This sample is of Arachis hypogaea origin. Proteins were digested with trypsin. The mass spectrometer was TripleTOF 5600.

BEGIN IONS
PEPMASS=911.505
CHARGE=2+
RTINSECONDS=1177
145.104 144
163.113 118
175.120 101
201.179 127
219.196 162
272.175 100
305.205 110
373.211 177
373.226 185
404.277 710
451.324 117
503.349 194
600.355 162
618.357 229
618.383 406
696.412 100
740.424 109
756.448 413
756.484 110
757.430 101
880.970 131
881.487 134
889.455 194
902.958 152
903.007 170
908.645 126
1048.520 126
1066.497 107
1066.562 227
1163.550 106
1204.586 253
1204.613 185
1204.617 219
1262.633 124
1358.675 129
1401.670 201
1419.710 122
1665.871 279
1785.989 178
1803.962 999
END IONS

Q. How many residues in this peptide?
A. Peptide length = 13 residues.

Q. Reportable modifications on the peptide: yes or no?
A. Yes (an iTRAQ 8-plex tag on the N-terminus).

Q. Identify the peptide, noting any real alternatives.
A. [iTRAQ8plex]-VVDTMTDNLRPTR
Confidence in the match: 99%
Lower-ranked matches: n/a

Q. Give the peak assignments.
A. y(1) (175.120), y(3) (373.226), b(1) (404.277), b(2) (503.349), b(3) (618.383), y(6) (756.448), b(7)-H2O (1048.520), b(8)-NH3 (1163.550), y(10) (1204.613), y(12)-NH3 (1401.670)

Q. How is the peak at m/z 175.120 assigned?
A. The annotation at m/z 175.120 is y(1), which stands for the last residue (R), charge 1+.

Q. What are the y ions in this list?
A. y1, y3, y6 and y10.

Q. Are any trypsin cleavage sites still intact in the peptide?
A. There are none.